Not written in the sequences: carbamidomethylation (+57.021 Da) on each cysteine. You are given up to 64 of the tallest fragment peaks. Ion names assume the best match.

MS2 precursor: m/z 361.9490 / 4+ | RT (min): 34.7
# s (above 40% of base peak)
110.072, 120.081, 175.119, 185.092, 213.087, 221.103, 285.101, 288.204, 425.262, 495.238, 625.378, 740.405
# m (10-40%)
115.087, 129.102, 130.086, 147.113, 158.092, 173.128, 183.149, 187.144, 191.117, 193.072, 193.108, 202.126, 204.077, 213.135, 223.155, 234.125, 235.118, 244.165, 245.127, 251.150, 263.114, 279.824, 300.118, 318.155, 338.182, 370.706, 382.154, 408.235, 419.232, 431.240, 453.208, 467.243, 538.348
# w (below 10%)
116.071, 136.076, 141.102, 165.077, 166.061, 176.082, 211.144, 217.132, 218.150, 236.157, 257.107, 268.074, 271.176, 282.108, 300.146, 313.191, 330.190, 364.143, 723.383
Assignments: 285.101 -> b2, 175.119 -> y1, 110.072 -> immonium H, 221.103 -> b2-CH4SO, 740.405 -> y6, 495.238 -> b4, 625.378 -> y5, 425.262 -> y3, 288.204 -> y2, 213.087 -> int(PD), 185.092 -> int(PD-CO), 467.243 -> a4, 213.135 -> y3++, 183.149 -> int(PL-CO), 382.154 -> b3, 251.150 -> int(LH), 300.118 -> int(PDS), 431.240 -> b4-CH4SO, 235.118 -> int(HP), 419.232 -> y7++, 538.348 -> y4, 408.235 -> y3-NH3, 370.706 -> y6++, 318.155 -> b3-CH4SO, 338.182 -> int(SLH), 453.208 -> int(DSLH), 279.824 -> y7+++, 223.155 -> int(LH-CO), 158.092 -> y1-NH3, 257.107 -> a2, 211.144 -> int(PL), 313.191 -> y5++, 282.108 -> int(PDS-H2O), 271.176 -> y2-NH3, 723.383 -> y6-NH3, 364.143 -> b3-H2O
Best match: M[Oxidation]HPLLPDSLHLR (99%)
Chemical formula: C64H105N19O17S
Mass error: +0.9 ppm
Matched intensity: 70%
Backbone bonds with an ion: 10 of 11
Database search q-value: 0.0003
Measured neutral mass: 1443.767 Da
Residues whose order the peaks leave open: M1-H2

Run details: The protease used was trypsin. The peptide ions were fragmented by HCD.